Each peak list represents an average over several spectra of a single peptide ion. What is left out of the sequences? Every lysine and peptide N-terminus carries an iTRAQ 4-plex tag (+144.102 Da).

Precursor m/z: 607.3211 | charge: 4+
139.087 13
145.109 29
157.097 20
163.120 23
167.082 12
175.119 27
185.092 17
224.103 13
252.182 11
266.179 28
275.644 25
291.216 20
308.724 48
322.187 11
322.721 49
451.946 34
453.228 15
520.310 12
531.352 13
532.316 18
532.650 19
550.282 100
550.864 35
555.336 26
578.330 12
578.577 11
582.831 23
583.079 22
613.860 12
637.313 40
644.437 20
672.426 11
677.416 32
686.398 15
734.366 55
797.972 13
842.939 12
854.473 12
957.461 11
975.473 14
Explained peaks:
m/z 145.109: intact tag
m/z 157.097: int(PS-CO)
m/z 167.082: int(PS-H2O)
m/z 175.119: y1
m/z 185.092: int(PS)
m/z 266.179: b2^2+
m/z 275.644: y4^2+
m/z 322.187: y2
m/z 322.721: b3^2+
m/z 453.228: y3
m/z 531.352: b2
m/z 550.282: y4
m/z 550.864: b6^2+
m/z 582.831: precursor-H3PO4^4+
m/z 583.079: precursor-H3PO4^4+ iso1
m/z 637.313: y5
m/z 644.437: b3
m/z 677.416: b9-H3PO4^2+
m/z 734.366: y6
m/z 797.972: b12-H3PO4^2+
m/z 842.939: y15-H3PO4^2+
m/z 957.461: y9-H2O
m/z 975.473: y9
Call: NKLPSKPSS(ph)PGSPSPMFR, 0.75 / NKLPSKPS(ph)SPGSPSPMFR, 0.15 / NKLPSKPSSPGS(ph)PSPMFR, 0.10
Too few site-determining ions to place the modification firmly.

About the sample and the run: The sample under study is from Mus musculus. Fragmentation mode: HCD.